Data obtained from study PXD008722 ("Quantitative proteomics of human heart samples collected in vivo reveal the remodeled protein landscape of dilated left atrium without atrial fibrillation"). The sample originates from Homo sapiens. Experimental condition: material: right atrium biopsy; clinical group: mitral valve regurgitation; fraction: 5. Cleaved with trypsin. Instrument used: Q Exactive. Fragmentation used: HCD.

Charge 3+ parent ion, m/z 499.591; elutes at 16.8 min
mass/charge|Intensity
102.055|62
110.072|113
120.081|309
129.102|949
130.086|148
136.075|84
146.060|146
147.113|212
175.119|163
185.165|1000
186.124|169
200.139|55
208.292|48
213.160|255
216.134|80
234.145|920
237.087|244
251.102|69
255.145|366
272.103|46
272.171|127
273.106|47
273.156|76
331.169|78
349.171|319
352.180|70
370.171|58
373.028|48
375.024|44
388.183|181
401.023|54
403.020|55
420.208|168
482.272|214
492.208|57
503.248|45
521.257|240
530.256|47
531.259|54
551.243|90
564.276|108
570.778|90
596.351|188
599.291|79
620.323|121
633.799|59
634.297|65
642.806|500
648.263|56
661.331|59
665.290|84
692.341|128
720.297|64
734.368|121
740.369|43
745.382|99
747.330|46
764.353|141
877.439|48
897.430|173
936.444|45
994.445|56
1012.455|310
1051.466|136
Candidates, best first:
1. IVSGKDYNVTAN(+0.98)SK (near certain, 99%)
PTMs: deamidation on N12; Molecular formula: C64H105N17O24; Calculated monoisotopic mass: 1495.7518 Da; Cleavages seen: 13 of 13; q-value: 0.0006; Protein match: L-lactate dehydrogenase A chain (LDHA, P00338); Location: 77-90; Protein's organism: Homo sapiens; Order not fixed by the main ion series: none
Matched peaks:
ion	m/z
y1 +K	147.113
y2 +S	234.145
y3 +N(+0.98)	349.171
y4 +A	420.208
y5 +T	521.257
y6 +V	620.323
y7 +N	734.368
y8 +Y	897.430
y9 +D	1012.455
y10^2 +K	570.778
y11^2 +G	599.291
y12^2 +S	642.806
y13^2 +V	692.341
b2 +IV	213.160
b8	877.439
y1-H2O	129.102
y1-NH3	130.086
y2-H2O	216.134
y5-H2O	503.248
y9-H2O	994.445
y12-H2O^2	633.799
y12-NH3^2	634.297
b7-H2O	745.382
a2	185.165
internal-GK	186.124
internal-SGK-H2O	255.145
internal-SGK	273.156
internal-SGKD	388.183
internal-DYNV	492.208
Y immonium	136.075